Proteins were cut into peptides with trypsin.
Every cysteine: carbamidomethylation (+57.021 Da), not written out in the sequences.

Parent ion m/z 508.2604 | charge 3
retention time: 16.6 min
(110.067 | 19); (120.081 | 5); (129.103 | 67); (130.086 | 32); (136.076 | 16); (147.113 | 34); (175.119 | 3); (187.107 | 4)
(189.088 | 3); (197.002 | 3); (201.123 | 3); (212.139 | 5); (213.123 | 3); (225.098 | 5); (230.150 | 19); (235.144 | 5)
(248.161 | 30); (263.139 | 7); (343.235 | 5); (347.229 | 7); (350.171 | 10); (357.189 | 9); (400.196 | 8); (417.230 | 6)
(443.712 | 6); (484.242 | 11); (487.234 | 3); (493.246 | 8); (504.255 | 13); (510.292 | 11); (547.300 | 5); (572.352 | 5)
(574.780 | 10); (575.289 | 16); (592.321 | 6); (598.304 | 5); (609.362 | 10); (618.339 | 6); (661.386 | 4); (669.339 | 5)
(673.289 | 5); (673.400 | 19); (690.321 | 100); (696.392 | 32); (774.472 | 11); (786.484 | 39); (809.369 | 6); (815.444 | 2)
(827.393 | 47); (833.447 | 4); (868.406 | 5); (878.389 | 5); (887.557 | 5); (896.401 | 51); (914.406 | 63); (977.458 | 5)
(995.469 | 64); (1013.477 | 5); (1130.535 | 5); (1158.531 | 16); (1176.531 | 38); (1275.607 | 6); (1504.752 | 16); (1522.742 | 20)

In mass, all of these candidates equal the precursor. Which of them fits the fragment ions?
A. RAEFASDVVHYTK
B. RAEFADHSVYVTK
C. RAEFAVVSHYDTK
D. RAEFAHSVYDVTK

Answer: B, RAEFADHSVYVTK. Matched b and y ions by option: 6 for A, 17 for B, 6 for C and 9 for D.

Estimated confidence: 99%
Annotation: 120.081 -> immonium F, 129.103 -> y1-H2O, 130.086 -> y1-NH3, 136.076 -> immonium Y, 147.113 -> y1, 187.107 -> int(SV), 201.123 -> int(VT), 225.098 -> int(HS), 230.150 -> y2-H2O, 235.144 -> int(VY-CO), 248.161 -> y2, 263.139 -> int(VY), 347.229 -> y3, 350.171 -> int(SVY), 357.189 -> b3, 417.230 -> y7^2, 487.234 -> b4-NH3, 504.255 -> b4, 510.292 -> y4, 547.300 -> a5, 574.780 -> y10-H2O^2, 575.289 -> b5, 609.362 -> y5, 673.289 -> b6-NH3, 690.321 -> b6, 696.392 -> y6, 809.369 -> b7-H2O, 815.444 -> y7-H2O, 827.393 -> b7, 833.447 -> y7, 896.401 -> b8-H2O, 914.406 -> b8, 995.469 -> b9-H2O, 1013.477 -> b9, 1158.531 -> b10-H2O, 1176.531 -> b10, 1275.607 -> b11